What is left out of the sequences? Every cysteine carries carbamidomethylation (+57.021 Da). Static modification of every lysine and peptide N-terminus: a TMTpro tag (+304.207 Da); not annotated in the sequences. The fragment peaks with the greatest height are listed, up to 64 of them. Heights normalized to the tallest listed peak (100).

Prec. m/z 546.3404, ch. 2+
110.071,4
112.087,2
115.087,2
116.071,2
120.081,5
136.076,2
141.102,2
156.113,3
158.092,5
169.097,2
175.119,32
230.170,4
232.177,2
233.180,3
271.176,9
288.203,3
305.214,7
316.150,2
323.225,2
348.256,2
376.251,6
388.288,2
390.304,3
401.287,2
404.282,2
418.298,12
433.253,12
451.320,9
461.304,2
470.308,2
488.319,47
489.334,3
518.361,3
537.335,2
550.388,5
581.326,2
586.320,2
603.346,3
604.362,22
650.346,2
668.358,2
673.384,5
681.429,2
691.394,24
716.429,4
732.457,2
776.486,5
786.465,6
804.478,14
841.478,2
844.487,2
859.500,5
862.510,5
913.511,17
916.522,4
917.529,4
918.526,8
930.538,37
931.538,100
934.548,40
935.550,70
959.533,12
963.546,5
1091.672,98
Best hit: ALDSILR [0.45]; ALDSIIR [0.45]
Precursor neutral mass: 1090.666 Da
Matched peaks, taking the likeliest candidate:
112.087: immonium R-NH3
158.092: y1-NH3
175.119: y1
271.176: y2-NH3
288.203: y2
305.214: tag ion
316.150: LDS internal
348.256: a1
376.251: b1
401.287: y3
470.308: y4-H2O
488.319: y4
489.334: b2
537.335: parent-H2O²⁺
586.320: y5-NH3
603.346: y5
604.362: b3
673.384: b4-H2O
691.394: b4
716.429: y6
776.486: a5
786.465: b5-H2O
804.478: b5
1091.672: parent

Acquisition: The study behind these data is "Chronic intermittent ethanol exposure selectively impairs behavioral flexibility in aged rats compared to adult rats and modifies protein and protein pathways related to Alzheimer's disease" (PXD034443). The sample was obtained from Rattus norvegicus. Recorded for this sample: material: hippocampus; time: aged (70 weeks old at start); tmt mix: ethanol gavage and water gavage rats; fraction: 8. The proteins were cleaved with trypsin. MS used: Q Exactive HF.